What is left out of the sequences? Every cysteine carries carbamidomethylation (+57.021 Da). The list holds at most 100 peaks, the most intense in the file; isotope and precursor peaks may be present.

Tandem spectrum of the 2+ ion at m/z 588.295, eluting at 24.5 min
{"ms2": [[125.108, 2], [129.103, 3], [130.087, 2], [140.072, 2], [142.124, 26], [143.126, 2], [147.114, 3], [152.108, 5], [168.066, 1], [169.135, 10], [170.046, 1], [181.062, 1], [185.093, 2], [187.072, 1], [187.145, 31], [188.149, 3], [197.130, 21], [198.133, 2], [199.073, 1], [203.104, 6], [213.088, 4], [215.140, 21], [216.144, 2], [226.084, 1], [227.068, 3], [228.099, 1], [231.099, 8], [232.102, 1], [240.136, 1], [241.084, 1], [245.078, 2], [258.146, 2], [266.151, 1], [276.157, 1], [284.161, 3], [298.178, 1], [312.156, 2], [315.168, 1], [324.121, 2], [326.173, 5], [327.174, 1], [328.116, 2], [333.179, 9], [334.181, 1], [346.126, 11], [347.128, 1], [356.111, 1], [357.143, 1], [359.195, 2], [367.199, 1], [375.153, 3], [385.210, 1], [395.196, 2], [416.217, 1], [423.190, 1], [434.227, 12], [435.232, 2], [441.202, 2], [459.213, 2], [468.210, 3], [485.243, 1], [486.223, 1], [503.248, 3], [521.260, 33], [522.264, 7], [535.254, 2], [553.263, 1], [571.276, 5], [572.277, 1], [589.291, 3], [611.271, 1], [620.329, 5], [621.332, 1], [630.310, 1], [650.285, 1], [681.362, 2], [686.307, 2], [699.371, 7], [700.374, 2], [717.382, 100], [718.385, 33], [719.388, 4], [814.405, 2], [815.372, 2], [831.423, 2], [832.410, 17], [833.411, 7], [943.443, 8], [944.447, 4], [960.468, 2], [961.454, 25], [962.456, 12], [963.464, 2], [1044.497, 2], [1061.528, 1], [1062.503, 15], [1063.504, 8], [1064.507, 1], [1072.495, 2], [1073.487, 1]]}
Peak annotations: y1-H2O (129.103), y1-NH3 (130.087), y1 (147.114), internal N[Deamidated]P-CO (185.093), internal GE (187.072), a2 (187.145), a2 13C (188.149), b2-H2O (197.130), b2-H2O 13C (198.133), internal TE-CO (203.104), internal N[Deamidated]P (213.088), b2 (215.140), b2 13C (216.144), internal EN[Deamidated]-H2O (227.068), internal TE (231.099), internal TE 13C (232.102), internal EN[Deamidated] (245.078), y2-H2O (258.146), internal PVS-H2O (266.151), y2 (276.157), internal PVS (284.161), internal N[Deamidated]PV (312.156), y3-H2O (315.168), b3-H2O (326.173), b3-H2O 13C (327.174), internal TEN[Deamidated]-H2O (328.116), y3 (333.179), y3 13C (334.181), internal TEN[Deamidated] (346.126), internal TEN[Deamidated] 13C (347.128), y7++ (359.195), internal STGE (375.153), internal PVST (385.210), y4-H2O (416.217), y4 (434.227), y4 13C (435.232), b4-H2O (441.202), b4 (459.213), y5-H2O (503.248), y5 (521.260), y5 13C (522.264), internal PVSTGE (571.276), internal PVSTGE 13C (572.277), y6 (620.329), y6 13C (621.332), y7-H2O (699.371), y7-H2O 13C (700.374), y7 (717.382), y7 13C (718.385), y7 13C2 (719.388), y8-H2O (814.405), y8 (832.410), y8 13C (833.411), y9-H2O (943.443), y9-H2O 13C (944.447), y9 (961.454), y9 13C (962.456), y9 13C2 (963.464), y10-H2O (1044.497), y10 (1062.503), y10 13C (1063.504), y10 13C2 (1064.507)
Plausible peptides: {"ITEN[Deamidated]PVSTGEK": "99%"}
PTMs: deamidation on N4 | Monoisotopic mass: 1174.5717 Da | Intensity explained: 84% | From protein: ICOS ligand (ICOSLG, O75144) | Organism: Homo sapiens | Neutral mass: 1174.575 Da

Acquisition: Sample: Homo sapiens. The digesting enzyme was trypsin. The fragmentation method was HCD.